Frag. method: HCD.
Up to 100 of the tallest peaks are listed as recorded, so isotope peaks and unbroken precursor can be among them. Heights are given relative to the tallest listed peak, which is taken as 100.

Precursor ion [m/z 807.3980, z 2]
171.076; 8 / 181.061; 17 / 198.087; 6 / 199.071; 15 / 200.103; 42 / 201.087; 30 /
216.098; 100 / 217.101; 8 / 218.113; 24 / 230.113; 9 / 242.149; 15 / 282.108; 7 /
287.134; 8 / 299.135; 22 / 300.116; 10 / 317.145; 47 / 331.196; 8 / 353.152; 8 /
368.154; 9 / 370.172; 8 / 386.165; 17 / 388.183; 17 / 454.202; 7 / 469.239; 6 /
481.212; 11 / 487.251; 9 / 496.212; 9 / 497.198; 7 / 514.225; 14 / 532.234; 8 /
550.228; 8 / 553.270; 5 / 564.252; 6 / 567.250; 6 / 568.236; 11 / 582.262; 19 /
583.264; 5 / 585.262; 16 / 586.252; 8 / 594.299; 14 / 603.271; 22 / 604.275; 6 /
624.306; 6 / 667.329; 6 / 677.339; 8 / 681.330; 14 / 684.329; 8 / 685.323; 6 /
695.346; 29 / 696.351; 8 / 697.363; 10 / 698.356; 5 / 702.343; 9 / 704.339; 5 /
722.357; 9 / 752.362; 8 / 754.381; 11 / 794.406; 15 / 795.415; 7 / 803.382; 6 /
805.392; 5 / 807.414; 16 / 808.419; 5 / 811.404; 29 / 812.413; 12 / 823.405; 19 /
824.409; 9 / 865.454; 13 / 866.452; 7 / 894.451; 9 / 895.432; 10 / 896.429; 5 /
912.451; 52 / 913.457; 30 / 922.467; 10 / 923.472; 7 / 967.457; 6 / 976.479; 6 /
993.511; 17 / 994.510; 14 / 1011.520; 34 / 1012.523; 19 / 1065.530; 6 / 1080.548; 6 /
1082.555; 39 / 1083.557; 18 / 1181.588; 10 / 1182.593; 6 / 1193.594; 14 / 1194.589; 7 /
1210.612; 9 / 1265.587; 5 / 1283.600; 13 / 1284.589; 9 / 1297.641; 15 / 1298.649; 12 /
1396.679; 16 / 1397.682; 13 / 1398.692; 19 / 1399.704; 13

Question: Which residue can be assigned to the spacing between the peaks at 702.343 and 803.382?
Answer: A gap of 101.039 fits threonine (T), residue mass 101.048.

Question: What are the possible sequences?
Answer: {"SQTSQAVTGGHTQIQA": "99%"}

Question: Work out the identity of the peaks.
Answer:
m/z 218.113: y2
m/z 331.196: y3
m/z 697.363: y6
m/z 754.381: y7
m/z 811.404: y8
m/z 912.451: y9
m/z 1011.520: y10
m/z 1082.555: y11
m/z 1210.612: y12
m/z 1297.641: y13
m/z 1398.692: y14
m/z 216.098: b2
m/z 317.145: b3
m/z 532.234: b5
m/z 603.271: b6
m/z 702.343: b7
m/z 803.382: b8
m/z 1283.600: b13
m/z 1396.679: b14
m/z 200.103: y2-18
m/z 201.087: y2-17
m/z 895.432: y9-17
m/z 993.511: y10-18
m/z 1065.530: y11-17
m/z 1193.594: y12-17
m/z 198.087: b2-18
m/z 199.071: b2-17
m/z 299.135: b3-18
m/z 300.116: b3-17
m/z 386.165: b4-18
m/z 514.225: b5-18
m/z 585.262: b6-18
m/z 586.252: b6-17
m/z 684.329: b7-18
m/z 1265.587: b13-18
m/z 230.113: QT internal
m/z 242.149: QI internal
m/z 287.134: SQA internal
m/z 388.183: TSQA internal
m/z 217.101: b2 isotope
m/z 604.275: b6 isotope
m/z 812.413: y8 isotope
m/z 896.429: y9-17 isotope
m/z 913.457: y9 isotope
m/z 994.510: y10-18 isotope
m/z 1012.523: y10 isotope
m/z 1083.557: y11 isotope
m/z 1194.589: y12-17 isotope
m/z 1298.649: y13 isotope
m/z 1397.682: b14 isotope
m/z 1399.704: y14 isotope